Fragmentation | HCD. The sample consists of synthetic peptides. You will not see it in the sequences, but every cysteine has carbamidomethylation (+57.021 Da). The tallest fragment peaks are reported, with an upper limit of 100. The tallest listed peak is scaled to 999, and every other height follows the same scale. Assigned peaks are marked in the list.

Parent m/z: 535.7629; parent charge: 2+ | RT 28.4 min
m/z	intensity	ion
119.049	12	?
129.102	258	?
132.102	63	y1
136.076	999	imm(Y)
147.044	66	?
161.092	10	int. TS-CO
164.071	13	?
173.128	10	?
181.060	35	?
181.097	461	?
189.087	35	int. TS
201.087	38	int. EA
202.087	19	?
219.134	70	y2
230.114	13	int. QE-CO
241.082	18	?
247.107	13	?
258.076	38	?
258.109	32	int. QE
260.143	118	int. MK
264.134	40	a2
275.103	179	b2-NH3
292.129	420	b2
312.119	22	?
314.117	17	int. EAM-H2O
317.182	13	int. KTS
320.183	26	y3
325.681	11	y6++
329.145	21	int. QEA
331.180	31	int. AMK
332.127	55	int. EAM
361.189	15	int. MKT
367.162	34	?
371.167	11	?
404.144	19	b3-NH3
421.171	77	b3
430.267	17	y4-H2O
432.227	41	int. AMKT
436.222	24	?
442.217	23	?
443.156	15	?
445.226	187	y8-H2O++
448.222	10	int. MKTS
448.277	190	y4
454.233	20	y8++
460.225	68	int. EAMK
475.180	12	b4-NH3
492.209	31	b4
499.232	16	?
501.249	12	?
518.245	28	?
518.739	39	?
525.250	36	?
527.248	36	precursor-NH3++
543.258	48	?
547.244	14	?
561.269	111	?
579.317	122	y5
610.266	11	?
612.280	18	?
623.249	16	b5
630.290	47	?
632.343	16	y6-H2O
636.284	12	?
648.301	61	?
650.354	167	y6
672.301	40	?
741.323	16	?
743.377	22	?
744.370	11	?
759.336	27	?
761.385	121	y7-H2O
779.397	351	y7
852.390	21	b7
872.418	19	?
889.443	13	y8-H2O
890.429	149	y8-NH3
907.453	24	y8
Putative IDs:
1. YQEAMKTSL [near certain, 99%]
Mods: none; Elemental formula: C46H75N11O16S; Intensity explained: 70%; Precursor neutral mass: 1069.511 Da; Order taken from the database: none